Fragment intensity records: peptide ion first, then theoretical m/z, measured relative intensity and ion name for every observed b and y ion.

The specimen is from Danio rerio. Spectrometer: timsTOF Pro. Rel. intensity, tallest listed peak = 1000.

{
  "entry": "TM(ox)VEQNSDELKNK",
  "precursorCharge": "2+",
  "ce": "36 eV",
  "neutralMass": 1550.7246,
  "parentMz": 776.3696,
  "mz": [249.090,261.156,348.159,389.251,477.201,502.335,631.377,746.404,833.436,947.479,1075.538],
  "intensity": [1000,660,396,623,679,415,340,509,396,358,189],
  "assignment": ["b2+","y2+","b3+","y3+","b4+","y4+","y5+","y6+","y7+","y8+","y9+"]
}

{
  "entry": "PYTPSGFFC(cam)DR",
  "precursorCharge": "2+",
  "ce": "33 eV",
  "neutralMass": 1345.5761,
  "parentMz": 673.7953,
  "mz": [261.123,362.171,450.177,459.224,546.256,597.245,603.277,744.313,801.335,888.367,985.420,1086.467,1249.531],
  "intensity": [1000,686,231,231,140,448,238,301,175,140,566,126,77],
  "assignment": ["b2+","b3+","y3+","b4+","b5+","y4+","b6+","y5+","y6+","y7+","y8+","y9+","y10+"]
}

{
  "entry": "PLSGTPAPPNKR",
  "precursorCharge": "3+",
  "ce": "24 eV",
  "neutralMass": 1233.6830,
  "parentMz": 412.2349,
  "mz": [211.144,257.658,298.176,303.214,306.185,355.198,390.230,417.257,456.245,512.780,514.310,553.298,569.322,611.362,624.335,682.399,779.452,1024.553],
  "intensity": [68,331,436,361,542,353,496,68,602,263,887,83,361,1000,143,218,421,75],
  "assignment": ["b2+","y4++","b3+","y2+","y5++","b4+","y7++","y3+","b5+","y10++","y4+","b6+","y11++","y5+","b7+","y6+","y7+","y10+"]
}